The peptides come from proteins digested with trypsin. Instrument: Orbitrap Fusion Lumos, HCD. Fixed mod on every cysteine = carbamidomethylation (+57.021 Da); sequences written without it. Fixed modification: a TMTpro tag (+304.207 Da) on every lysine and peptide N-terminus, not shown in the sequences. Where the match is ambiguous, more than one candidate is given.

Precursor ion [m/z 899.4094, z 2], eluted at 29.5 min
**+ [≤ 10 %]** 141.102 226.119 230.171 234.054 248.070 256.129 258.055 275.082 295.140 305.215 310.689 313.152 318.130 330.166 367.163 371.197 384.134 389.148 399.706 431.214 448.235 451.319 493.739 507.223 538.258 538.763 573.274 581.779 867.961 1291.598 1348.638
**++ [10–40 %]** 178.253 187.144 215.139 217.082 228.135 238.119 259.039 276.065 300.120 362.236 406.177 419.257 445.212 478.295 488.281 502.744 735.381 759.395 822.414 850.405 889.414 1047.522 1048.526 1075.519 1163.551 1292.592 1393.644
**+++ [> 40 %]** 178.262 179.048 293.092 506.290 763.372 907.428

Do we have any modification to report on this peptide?
Negative.

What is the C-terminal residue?
C = cysteine.

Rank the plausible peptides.
GGSPCSGPASETLNC, high, 99%

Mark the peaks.
179.048 → y1+
187.144 → int. TL-CO
215.139 → int. TL
217.082 → int. SE
226.119 → int. GPA
228.135 → int. LN
238.119 → int. PAS-H2O
248.070 → int. CS
256.129 → int. PAS
275.082 → y2-H2O+
276.065 → y2-NH3+
293.092 → y2+
300.120 → int. SET-H2O
305.215 → whole tag
313.152 → int. SGPA
318.130 → int. SET
362.236 → b1+
389.148 → y3-NH3+
406.177 → y3+
419.257 → b2+
431.214 → int. SETL
478.295 → a3+
488.281 → b3-H2O+
506.290 → b3+
507.223 → y4+
735.381 → a5+
763.372 → b5+
822.414 → a6+
850.405 → b6+
889.414 → b7-H2O+
907.428 → b7+
1047.522 → a9+
1048.526 → a9+ isotope
1075.519 → b9+
1291.598 → b11+
1292.592 → b11+ isotope

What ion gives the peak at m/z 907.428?
Assignment for m/z 907.428: b7+, i.e. the first 7 residues (GGSPCSG), charge 1+.

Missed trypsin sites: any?
No missed sites.

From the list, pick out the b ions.
b1, b2, b3, b5, b6, b7, b9 and b11.

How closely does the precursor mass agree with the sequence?
Calculated m/z: 899.4070; error: +2.7 ppm.